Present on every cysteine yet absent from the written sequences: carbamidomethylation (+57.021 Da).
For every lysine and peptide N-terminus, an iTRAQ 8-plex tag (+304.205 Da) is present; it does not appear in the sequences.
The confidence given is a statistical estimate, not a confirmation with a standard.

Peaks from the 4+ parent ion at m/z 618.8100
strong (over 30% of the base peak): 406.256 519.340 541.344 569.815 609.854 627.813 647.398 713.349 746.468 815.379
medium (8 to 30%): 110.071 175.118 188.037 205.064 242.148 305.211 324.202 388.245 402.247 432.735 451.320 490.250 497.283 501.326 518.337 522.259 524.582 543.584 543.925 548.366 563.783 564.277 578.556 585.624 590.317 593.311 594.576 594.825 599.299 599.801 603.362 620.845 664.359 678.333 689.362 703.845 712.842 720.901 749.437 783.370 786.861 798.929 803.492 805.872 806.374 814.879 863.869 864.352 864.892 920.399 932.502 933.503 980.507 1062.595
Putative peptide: TIQVGM[Oxidation]S[Phospho]TGAFDDAHPGIVR, 0.80; TIQVGM[Oxidation]ST[Phospho]GAFDDAHPGIVR, 0.05
Localization is not certain.
Observed mass: 2471.211 Da
Fragment ions for the leading candidate:
b(3) 647.398
y(5) 541.344
b(2) 519.340
y(12) 2+ 627.813
b(1) 406.256
b(4) 746.468
y(14)-H3PO4 2+ isotope 713.349
y(16)-H3PO4 2+ isotope 815.379
y(16)-H3PO4 2+ 814.879
y(13) 2+ 678.333
y(1) 175.118
y(14)-H3PO4 2+ 712.842
y(10) 2+ 563.783
b(6)-NH3 933.503
b(6)-H2O 932.502
b(5) 803.492
y(11) 2+ isotope 599.801
y(11) 2+ 599.299
b(2)-H2O 501.326
immonium H 110.071
y(16) 2+ 863.869
y(8) 2+ 432.735
y(9) 2+ 490.250
y(7) 749.437
tag ion 305.211
internal GM[Oxidation] 205.064
internal IQ 242.148

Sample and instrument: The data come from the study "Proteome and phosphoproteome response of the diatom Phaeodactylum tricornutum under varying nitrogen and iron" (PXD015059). This sample is of Phaeodactylum tricornutum origin. The sample: material: cells. Protease for the digest: trypsin. For these measurements the instrument was LTQ Orbitrap Velos.